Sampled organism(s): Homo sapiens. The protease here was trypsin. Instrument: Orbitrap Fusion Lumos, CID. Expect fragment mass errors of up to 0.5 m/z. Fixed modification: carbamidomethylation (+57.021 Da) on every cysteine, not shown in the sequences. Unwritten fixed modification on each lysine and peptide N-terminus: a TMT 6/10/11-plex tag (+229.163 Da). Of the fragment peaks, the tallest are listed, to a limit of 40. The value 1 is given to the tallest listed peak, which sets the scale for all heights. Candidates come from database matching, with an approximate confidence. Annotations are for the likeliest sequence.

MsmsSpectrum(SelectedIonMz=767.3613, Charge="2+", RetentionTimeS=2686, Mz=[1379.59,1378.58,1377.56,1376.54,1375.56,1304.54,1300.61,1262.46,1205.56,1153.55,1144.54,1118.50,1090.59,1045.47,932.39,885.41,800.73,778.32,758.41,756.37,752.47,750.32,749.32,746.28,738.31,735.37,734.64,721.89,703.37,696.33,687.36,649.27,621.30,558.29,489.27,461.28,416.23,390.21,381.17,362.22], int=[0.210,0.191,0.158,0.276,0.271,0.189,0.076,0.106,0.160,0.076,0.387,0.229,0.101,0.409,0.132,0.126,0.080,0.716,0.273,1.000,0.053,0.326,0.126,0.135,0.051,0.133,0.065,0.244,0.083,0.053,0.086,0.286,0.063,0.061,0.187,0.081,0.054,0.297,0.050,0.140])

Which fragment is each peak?
362.22 (a1) | 390.21 (b1) | 416.23 (y4) | 461.28 (a2) | 489.27 (b2) | 621.30 (a3) | 649.27 (b3) | 738.31 (y7-18) | 750.32 (a4) | 756.37 (y7) | 758.41 (precursor-18(2+)) | 778.32 (b4) | 885.41 (y8) | 932.39 (b6) | 1045.47 (y9) | 1118.50 (b7) | 1144.54 (y10) | 1205.56 (b8) | 1262.46 (b9)

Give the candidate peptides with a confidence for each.
CVCEPGWSGPR
Assignment confidence: high, 99%

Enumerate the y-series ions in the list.
y4, y7, y8, y9 and y10.

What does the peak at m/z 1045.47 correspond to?
The peak at m/z 1045.47 belongs to y9, i.e. the last 9 residues (CEPGWSGPR), charge 1+.

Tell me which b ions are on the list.
b1, b2, b3, b4, b6, b7, b8 and b9.

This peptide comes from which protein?
Neurogenic locus notch homolog protein 3 (NOTCH3, Q9UM47), residues 718 to 728.